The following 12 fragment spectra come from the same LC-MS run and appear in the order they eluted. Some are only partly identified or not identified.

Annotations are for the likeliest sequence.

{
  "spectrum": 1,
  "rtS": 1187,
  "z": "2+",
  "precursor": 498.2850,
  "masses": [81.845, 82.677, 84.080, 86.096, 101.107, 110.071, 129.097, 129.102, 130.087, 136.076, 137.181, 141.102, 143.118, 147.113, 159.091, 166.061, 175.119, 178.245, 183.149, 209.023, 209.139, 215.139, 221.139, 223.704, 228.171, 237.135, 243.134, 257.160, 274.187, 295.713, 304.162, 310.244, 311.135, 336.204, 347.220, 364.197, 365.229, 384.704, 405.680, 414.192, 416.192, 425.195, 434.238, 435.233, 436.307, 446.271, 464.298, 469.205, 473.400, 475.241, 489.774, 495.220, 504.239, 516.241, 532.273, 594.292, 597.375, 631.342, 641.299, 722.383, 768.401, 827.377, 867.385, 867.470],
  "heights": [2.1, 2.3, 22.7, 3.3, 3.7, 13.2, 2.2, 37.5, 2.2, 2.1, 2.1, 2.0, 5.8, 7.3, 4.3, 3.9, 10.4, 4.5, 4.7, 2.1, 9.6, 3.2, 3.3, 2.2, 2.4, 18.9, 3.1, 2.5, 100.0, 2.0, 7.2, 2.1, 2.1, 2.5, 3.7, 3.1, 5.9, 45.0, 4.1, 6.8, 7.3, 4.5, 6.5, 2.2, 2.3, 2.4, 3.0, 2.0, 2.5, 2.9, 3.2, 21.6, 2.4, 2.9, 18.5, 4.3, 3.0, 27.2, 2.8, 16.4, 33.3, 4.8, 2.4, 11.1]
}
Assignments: 175.119 is y1 +R; 274.187 is y2 +V; 532.273 is y4 +E[+14.0157]D; 631.342 is y5 +V; 768.401 is y6 +H; 384.704 is y6(2+); 867.470 is y7 +V; 434.238 is y7(2+); 228.171 is b2 +KV; 365.229 is b3 +H; 464.298 is b4 +V; 722.383 is b6 +E[+14.0157]D; 257.160 is y2-NH3; 347.220 is b3-H2O; 101.107 is a1; 489.774 is parent-NH3(2+); 209.139 is internal VH-CO; 215.139 is internal VE[+14.0157]-CO; 237.135 is internal VH; 243.134 is internal VE[+14.0157]; 336.204 is internal VHV; 495.220 is internal HVE[+14.0157]D; 84.080 is immonium K-NH3; 110.071 is immonium H
Matches:
1) KVHVE[+14.0157]DVR 70%
2) KVHVED[+14.0157]VR 20%
Observed mass: 994.555 Da

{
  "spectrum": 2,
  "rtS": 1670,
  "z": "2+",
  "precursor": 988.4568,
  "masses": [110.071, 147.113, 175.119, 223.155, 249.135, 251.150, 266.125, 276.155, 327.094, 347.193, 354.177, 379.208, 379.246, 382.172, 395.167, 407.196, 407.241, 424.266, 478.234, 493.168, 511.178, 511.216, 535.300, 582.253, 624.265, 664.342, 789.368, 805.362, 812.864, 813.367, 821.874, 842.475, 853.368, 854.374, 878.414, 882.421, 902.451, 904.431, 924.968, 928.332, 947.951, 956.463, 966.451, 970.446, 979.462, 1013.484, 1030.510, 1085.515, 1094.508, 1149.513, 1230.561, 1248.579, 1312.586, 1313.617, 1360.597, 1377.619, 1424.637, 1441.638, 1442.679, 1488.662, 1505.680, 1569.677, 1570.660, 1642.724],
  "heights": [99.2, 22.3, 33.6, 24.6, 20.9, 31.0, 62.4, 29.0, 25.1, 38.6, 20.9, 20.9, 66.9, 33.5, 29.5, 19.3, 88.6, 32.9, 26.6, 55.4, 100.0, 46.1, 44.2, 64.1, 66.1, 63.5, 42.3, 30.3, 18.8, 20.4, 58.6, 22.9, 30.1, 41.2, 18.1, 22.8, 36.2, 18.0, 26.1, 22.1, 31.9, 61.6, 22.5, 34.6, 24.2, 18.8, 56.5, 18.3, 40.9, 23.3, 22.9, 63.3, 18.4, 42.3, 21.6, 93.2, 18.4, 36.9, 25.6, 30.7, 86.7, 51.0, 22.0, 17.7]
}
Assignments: 175.119 is y1 +R; 853.368 is y7; 966.451 is y8 +L; 1094.508 is y9 +Q; 1312.586 is y10 +W[+31.9898]; 1569.677 is y12 +QE; 407.241 is b4; 535.300 is b5 +Q; 664.342 is b6 +E; 789.368 is y7-CH4SO; 902.451 is y8-CH4SO; 1030.510 is y9-CH4SO; 1248.579 is y10-CH4SO; 1377.619 is y11-CH4SO; 1505.680 is y12-CH4SO; 379.246 is a4; 956.463 is parent-CH4SO(2+); 979.462 is parent-H2O(2+); 379.208 is internal IHQ; 395.167 is internal HQE; 110.071 is immonium H
Matches:
1) GVIHQEW[+31.9898]QLSQNAM[+15.9949]MR 20%
2) GVIHQEW[+31.9898]QLSQNAMM[+15.9949]R 20%
Observed mass: 1974.899 Da

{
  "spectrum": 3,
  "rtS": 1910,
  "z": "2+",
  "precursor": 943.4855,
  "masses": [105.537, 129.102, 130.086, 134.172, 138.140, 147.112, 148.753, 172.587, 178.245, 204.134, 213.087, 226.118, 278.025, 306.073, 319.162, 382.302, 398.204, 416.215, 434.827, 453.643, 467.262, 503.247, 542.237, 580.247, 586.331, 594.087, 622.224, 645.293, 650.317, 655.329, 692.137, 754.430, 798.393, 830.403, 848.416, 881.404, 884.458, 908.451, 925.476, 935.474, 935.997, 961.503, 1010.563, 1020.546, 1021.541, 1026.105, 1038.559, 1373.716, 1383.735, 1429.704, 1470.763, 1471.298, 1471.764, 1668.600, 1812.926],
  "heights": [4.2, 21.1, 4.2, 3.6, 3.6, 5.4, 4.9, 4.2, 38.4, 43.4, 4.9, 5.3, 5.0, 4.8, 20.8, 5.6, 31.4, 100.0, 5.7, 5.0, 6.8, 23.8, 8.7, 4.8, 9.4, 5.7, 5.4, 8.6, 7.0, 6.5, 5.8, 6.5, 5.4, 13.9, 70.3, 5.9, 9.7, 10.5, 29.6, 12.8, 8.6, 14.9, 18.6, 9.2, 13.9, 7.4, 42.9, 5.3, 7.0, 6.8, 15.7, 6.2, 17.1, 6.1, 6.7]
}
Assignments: 147.112 is y1 +K; 204.134 is y2 +G; 319.162 is y3 +N[+0.9840]; 416.215 is y4 +P; 503.247 is y5 +S; 650.317 is y6 +F; 848.416 is y8 +PT; 961.503 is y9 +I; 925.476 is b9; 1038.559 is b10 +I; 1383.735 is b13 +PTF; 1470.763 is b14 +S; 129.102 is y1-H2O; 130.086 is y1-NH3; 398.204 is y4-H2O; 830.403 is y8-H2O; 908.451 is b9-NH3; 1020.546 is b10-H2O; 1021.541 is b10-NH3; 1010.563 is a10; 213.087 is internal PN[+0.9840]; 226.118 is internal PQ; 467.262 is internal PQQI; 645.293 is internal PTFSPN[+0.9840]; 1471.764 is b14 M+1
Matches:
1) KLSEGGPQQIPTFSPN[+0.9840]GK 90%
Precursor error: -0.9 ppm | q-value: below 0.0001 | Observed mass: 1884.956 Da

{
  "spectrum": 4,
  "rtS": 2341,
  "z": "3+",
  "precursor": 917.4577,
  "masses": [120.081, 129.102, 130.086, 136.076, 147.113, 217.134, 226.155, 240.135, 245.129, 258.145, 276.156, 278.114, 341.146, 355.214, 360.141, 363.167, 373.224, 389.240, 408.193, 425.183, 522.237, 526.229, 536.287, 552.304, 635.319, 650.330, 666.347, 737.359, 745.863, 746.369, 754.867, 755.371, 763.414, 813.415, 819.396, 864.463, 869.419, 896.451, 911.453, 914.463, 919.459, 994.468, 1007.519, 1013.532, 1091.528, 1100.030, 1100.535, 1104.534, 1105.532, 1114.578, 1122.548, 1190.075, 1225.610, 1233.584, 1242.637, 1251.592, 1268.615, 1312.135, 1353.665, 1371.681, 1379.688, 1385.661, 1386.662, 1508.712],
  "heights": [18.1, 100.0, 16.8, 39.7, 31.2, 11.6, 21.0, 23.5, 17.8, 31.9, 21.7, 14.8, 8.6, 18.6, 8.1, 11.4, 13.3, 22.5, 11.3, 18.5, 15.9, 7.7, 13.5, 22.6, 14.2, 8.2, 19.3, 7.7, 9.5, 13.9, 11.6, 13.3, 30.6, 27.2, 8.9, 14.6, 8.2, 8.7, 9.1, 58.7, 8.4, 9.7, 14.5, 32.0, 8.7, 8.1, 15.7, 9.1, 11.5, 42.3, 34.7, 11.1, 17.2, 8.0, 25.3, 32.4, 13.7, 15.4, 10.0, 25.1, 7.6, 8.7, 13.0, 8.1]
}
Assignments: no ion series assigned
Matches: unidentified
Observed mass: 2749.351 Da

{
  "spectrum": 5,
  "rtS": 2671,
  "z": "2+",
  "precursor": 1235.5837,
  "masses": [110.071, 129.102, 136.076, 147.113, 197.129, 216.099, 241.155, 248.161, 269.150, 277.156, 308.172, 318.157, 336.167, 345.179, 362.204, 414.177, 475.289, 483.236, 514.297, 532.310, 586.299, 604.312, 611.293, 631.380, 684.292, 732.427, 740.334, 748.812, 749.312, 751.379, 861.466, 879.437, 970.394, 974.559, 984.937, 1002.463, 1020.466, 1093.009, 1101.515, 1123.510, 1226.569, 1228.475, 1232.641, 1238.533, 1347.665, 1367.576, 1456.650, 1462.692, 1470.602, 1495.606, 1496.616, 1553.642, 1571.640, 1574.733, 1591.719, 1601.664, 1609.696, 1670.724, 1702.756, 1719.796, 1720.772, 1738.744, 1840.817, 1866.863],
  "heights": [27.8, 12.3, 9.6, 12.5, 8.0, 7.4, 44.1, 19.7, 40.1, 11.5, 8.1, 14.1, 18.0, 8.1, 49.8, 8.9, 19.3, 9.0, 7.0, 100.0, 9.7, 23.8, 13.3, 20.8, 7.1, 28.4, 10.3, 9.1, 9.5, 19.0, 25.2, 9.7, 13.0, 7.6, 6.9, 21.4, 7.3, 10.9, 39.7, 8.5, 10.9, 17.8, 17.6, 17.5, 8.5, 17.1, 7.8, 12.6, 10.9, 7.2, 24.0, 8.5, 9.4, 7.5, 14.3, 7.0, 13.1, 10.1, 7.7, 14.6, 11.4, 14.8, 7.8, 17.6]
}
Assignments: 147.113 is y1 +K; 248.161 is y2 +T; 362.204 is y3 +N; 475.289 is y4 +I; 532.310 is y5 +G; 631.380 is y6 +V; 732.427 is y7 +T; 861.466 is y8 +E; 974.559 is y9 +I; 1232.641 is y11 +EE; 1347.665 is y12 +D; 1462.692 is y13 +D; 1719.796 is y15 +QE; 1866.863 is y16 +F; 1002.463 is y17(2+) +H; 1101.515 is y19(2+) +PT; 269.150 is b2 +[+26.0157]-EI; 604.312 is b5 +PTH; 751.379 is b6 +F; 879.437 is b7 +Q; 1123.510 is b9 +ED; 1238.533 is b10 +D; 1367.576 is b11 +E; 684.292 is b11(2+); 1496.616 is b12 +E; 748.812 is b12(2+); 1609.696 is b13 +I; 1738.744 is b14 +E; 129.102 is y1-H2O; 345.179 is y3-NH3; 514.297 is y5-H2O; 1702.756 is y15-NH3; 1093.009 is y19-NH3(2+); 586.299 is b5-H2O; 241.155 is a2; 1226.569 is parent-H2O(2+); 216.099 is internal NT; 318.157 is internal PTH-H2O; 336.167 is internal PTH; 483.236 is internal PTHF; 611.293 is internal PTHFQ; 740.334 is internal PTHFQE; 110.071 is immonium H; 749.312 is b12(2+) M+1
Matches:
1) [+26.0157]-EIPTHFQEDDEEIETVGINTK 50%
Observed mass: 2469.153 Da

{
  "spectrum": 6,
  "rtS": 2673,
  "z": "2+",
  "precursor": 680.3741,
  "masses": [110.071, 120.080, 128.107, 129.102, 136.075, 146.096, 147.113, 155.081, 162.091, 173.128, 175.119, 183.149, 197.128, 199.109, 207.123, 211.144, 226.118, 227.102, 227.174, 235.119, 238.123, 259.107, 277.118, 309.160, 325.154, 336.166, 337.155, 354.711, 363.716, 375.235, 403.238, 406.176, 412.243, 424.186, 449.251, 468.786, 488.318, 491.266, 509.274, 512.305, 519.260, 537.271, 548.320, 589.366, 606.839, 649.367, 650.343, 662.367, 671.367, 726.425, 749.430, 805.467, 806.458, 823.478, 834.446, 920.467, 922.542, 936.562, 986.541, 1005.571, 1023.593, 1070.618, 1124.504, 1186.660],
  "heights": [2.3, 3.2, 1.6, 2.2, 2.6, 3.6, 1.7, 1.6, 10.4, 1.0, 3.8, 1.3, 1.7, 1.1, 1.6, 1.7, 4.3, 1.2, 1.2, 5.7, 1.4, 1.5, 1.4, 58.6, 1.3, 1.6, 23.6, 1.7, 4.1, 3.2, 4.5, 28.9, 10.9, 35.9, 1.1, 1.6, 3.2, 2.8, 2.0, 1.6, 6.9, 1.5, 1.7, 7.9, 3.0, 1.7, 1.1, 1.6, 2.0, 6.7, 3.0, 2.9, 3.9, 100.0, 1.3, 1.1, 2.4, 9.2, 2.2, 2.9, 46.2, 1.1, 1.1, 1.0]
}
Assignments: 175.119 is y1 +R; 375.235 is y3 +VT; 488.318 is y4 +I; 589.366 is y5 +T; 726.425 is y6 +H; 363.716 is y6(2+); 823.478 is y7 +P; 412.243 is y7(2+); 936.562 is y8 +L; 468.786 is y8(2+); 1023.593 is y9 +S; 512.305 is y9(2+); 1186.660 is y10 +Y; 337.155 is b2 +[+26.0157]-FY; 424.186 is b3 +S; 537.271 is b4 +L; 354.711 is y6-H2O(2+); 805.467 is y7-H2O; 806.458 is y7-NH3; 403.238 is y7-H2O(2+); 406.176 is b3-H2O; 519.260 is b4-H2O; 146.096 is a1; 309.160 is a2; 509.274 is a4; 671.367 is parent-H2O(2+); 183.149 is internal LP-CO; 207.123 is internal PH-CO; 211.144 is internal LP; 235.119 is internal PH; 336.166 is internal PHT; 449.251 is internal LPHT; 548.320 is internal PHTIV; 649.367 is internal PHTIVT; 110.071 is immonium H; 120.080 is immonium F; 136.075 is immonium Y
Matches:
1) [+26.0157]-FYSLPHTIVTR 70%
Observed mass: 1358.734 Da

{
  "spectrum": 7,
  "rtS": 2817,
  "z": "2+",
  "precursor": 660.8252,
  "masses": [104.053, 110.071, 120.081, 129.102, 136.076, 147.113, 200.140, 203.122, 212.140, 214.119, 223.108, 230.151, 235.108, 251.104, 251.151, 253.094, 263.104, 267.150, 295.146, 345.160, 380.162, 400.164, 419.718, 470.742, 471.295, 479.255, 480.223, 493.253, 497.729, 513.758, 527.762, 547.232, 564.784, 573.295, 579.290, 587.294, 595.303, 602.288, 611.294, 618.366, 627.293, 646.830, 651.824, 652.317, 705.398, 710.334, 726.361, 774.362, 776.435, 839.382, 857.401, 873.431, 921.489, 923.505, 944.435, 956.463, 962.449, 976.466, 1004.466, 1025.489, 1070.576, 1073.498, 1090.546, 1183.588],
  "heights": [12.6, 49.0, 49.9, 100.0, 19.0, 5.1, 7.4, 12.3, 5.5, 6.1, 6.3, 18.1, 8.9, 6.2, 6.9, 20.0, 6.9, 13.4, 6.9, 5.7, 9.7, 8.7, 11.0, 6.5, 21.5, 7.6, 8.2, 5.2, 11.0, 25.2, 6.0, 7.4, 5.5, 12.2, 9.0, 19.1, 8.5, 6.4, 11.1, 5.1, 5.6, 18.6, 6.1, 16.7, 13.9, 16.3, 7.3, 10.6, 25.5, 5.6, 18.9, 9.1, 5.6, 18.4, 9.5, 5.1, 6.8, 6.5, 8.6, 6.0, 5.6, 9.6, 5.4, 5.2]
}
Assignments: 147.113 is y1 +K; 230.151 is y2 +T[-18.0106]; 1090.546 is y9; 345.160 is b3 +MVN; 595.303 is b5 +LH; 710.334 is b6 +D; 857.401 is b7 +F; 1004.466 is b8 +F; 129.102 is y1-H2O; 212.140 is y2-H2O; 839.382 is b7-H2O; 1073.498 is b9-H2O; 203.122 is a2; 651.824 is parent-H2O(2+); 652.317 is parent-NH3(2+); 400.164 is internal HDF; 480.223 is internal NLHD; 547.232 is internal HDFF; 104.053 is immonium M; 110.071 is immonium H; 120.081 is immonium F
Matches:
1) MVNLHDFFST[-18.0106]K 75%
Observed mass: 1319.636 Da

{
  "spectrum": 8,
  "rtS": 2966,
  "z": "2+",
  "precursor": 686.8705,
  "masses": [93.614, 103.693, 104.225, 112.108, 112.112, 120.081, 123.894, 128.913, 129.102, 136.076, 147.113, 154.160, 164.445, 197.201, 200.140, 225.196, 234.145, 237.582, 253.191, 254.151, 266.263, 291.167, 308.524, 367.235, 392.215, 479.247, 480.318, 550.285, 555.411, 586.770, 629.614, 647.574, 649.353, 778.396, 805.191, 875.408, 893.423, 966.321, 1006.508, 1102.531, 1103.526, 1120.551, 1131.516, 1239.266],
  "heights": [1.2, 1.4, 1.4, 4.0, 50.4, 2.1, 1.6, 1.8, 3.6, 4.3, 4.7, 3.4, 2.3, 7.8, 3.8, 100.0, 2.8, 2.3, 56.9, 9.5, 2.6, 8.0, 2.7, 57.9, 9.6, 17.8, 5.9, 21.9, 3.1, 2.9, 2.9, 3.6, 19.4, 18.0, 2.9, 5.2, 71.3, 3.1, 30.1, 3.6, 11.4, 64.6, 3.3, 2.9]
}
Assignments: 147.113 is y1 +K; 234.145 is y2 +S; 291.167 is y3 +G; 392.215 is y4 +T; 479.247 is y5 +S; 550.285 is y6 +A; 649.353 is y7 +V; 778.396 is y8 +E; 893.423 is y9 +D; 1006.508 is y10 +L; 1120.551 is y11 +N; 253.191 is b2 +[+26.0157]-IL; 367.235 is b3 +N; 480.318 is b4 +L; 129.102 is y1-H2O; 875.408 is y9-H2O; 1102.531 is y11-H2O; 1103.526 is y11-NH3; 112.112 is a1; 225.196 is a2
Matches:
1) [+26.0157]-ILNLDEVASTGSK 70%
Observed mass: 1371.726 Da

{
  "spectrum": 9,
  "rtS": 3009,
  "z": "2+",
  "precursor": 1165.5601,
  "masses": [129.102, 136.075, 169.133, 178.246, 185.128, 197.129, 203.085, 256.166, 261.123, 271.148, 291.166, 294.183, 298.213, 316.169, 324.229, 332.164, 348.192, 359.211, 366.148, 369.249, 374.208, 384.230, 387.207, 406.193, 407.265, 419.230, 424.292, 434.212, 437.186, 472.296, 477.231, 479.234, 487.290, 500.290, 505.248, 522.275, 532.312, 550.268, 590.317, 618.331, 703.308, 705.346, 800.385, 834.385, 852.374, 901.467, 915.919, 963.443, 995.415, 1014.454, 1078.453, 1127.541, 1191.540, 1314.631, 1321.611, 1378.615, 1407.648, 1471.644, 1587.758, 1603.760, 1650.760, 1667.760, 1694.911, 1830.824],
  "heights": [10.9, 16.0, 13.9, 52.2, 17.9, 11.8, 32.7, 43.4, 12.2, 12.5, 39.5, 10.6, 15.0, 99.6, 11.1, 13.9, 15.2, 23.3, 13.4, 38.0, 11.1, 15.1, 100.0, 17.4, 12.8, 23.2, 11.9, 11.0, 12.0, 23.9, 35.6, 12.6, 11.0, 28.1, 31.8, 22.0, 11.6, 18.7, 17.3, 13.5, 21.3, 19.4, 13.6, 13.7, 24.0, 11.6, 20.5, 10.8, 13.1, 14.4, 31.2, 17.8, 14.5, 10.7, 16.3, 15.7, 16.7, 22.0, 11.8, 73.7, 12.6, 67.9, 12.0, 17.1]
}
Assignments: 291.166 is y3 +SGK; 406.193 is y4 +D; 477.231 is y5 +A; 590.317 is y6 +I; 705.346 is y7 +D; 852.374 is y8 +M[+15.9949]; 1471.644 is y13; 1667.760 is y15 +PV; 834.385 is y15(2+); 1830.824 is y16 +Y; 915.919 is y16(2+); 203.085 is b2 +MA; 316.169 is b3 +L; 387.207 is b4 +A; 500.290 is b5 +L; 129.102 is y1-H2O; 901.467 is y9-CH4SO; 1407.648 is y13-CH4SO; 1603.760 is y15-CH4SO; 359.211 is a4; 472.296 is a5; 169.133 is internal PV-CO; 185.128 is internal AL; 197.129 is internal PV; 256.166 is internal ALA; 261.123 is internal YP; 298.213 is internal LAL; 348.192 is internal ALY; 369.249 is internal ALAL; 374.208 is internal LYP; 703.308 is internal PVSM[+31.9898]QQ; 136.075 is immonium Y
Matches:
1) MALALYPVSM[+31.9898]QQIM[+15.9949]DIADSGK 90%
Precursor error: +2.3 ppm | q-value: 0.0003 | Observed mass: 2329.106 Da

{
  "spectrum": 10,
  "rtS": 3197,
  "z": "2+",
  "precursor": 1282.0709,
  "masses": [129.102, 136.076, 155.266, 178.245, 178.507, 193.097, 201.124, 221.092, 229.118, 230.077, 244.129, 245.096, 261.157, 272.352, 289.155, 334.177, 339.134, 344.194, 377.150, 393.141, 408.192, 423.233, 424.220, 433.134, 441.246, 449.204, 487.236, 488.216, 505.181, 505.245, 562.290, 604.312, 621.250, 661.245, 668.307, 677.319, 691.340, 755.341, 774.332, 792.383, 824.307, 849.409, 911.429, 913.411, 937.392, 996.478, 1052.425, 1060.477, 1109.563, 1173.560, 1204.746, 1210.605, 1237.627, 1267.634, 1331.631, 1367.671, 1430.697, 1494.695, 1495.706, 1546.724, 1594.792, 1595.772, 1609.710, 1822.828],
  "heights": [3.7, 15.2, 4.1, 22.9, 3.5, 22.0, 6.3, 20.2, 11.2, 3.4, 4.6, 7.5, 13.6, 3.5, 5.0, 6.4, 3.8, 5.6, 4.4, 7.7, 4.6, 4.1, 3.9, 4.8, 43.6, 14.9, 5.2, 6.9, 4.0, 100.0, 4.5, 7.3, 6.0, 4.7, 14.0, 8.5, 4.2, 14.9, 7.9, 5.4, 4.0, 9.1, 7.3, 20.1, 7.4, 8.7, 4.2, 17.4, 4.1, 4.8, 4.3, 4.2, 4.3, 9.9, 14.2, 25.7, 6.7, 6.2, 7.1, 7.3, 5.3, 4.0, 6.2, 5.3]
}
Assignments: no ion series assigned
Matches: none found
Observed mass: 2562.127 Da

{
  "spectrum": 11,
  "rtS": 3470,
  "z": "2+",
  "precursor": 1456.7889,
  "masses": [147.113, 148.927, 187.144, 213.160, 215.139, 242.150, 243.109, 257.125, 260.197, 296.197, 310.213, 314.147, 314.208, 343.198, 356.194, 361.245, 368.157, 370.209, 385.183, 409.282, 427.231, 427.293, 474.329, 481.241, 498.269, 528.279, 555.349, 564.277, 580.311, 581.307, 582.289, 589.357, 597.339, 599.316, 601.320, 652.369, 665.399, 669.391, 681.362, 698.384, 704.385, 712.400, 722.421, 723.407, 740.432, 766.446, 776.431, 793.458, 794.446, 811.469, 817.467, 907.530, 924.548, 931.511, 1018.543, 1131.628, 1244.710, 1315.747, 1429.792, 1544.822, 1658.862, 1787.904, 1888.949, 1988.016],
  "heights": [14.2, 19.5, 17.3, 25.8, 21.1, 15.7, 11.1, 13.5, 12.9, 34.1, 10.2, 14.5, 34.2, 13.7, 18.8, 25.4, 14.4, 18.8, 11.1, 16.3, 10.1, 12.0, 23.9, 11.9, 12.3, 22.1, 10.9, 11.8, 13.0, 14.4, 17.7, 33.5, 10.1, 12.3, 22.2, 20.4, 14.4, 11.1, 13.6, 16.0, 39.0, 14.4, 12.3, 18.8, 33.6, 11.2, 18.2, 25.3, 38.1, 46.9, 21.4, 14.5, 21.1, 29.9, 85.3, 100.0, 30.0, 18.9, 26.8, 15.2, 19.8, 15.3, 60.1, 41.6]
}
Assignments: 147.113 is y1 +K; 260.197 is y2 +I; 361.245 is y3 +T; 474.329 is y4 +L; 589.357 is y5 +D; 704.385 is y6 +D; 817.467 is y7 +I; 931.511 is y8 +N; 1018.543 is y9 +S; 1131.628 is y10 +L; 1244.710 is y11 +I; 1315.747 is y12 +A; 1429.792 is y13 +N; 1544.822 is y14 +D; 1658.862 is y15 +N; 1787.904 is y16 +E; 1888.949 is y17 +T; 1988.016 is y18 +V; 213.160 is b2 +VL; 314.208 is b3 +T; 427.293 is b4 +L; 555.349 is b5 +Q; 669.391 is b6 +N; 740.432 is b7 +A; 811.469 is b8 +A; 924.548 is b9 +I; 296.197 is b3-H2O; 409.282 is b4-H2O; 652.369 is b6-NH3; 722.421 is b7-H2O; 723.407 is b7-NH3; 793.458 is b8-H2O; 794.446 is b8-NH3; 907.530 is b9-NH3; 187.144 is internal LT-CO; 215.139 is internal LT; 242.150 is internal LQ; 243.109 is internal QN; 257.125 is internal NAA; 314.147 is internal QNA; 343.198 is internal TLQ; 356.194 is internal LQN; 370.209 is internal NAAI; 385.183 is internal QNAA; 427.231 is internal LQNA
Matches:
1) VLTLQNAAIVTENDNAILSNIDDLTIK selected as M+1 99%
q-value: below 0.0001 | Observed mass: 2911.563 Da (M+1 peak)

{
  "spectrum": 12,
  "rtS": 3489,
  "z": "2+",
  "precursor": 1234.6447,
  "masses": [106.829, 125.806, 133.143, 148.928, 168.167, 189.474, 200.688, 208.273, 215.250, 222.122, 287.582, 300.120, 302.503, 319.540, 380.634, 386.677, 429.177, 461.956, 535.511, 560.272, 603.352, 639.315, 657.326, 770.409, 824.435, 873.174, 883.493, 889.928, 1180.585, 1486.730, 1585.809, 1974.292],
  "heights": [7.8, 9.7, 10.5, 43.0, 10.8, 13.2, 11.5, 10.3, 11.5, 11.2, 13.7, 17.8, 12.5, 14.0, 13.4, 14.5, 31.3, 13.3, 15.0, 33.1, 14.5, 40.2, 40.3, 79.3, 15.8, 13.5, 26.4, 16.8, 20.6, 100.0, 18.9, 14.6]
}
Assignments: 1486.730 is y15; 1585.809 is y16 +V; 657.326 is b6; 770.409 is b7 +L; 883.493 is b8 +L; 639.315 is b6-H2O; 300.120 is internal PDS; 560.272 is internal PDSFL
Matches:
1) [+26.0157]-LAPDSFLLVPGVGAQGGSLQEVC[+57.0215]K 40%
Observed mass: 2467.275 Da

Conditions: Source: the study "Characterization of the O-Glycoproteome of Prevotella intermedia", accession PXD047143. Sampled organism(s): Prevotella intermedia ATCC 25611 = DSM 20706. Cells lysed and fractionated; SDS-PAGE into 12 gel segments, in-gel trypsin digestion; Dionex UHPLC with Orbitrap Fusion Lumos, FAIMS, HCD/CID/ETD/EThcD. Sample details: strain: ATCC 25611. Protease for the digest: trypsin. Spectrometer: Orbitrap Fusion Lumos.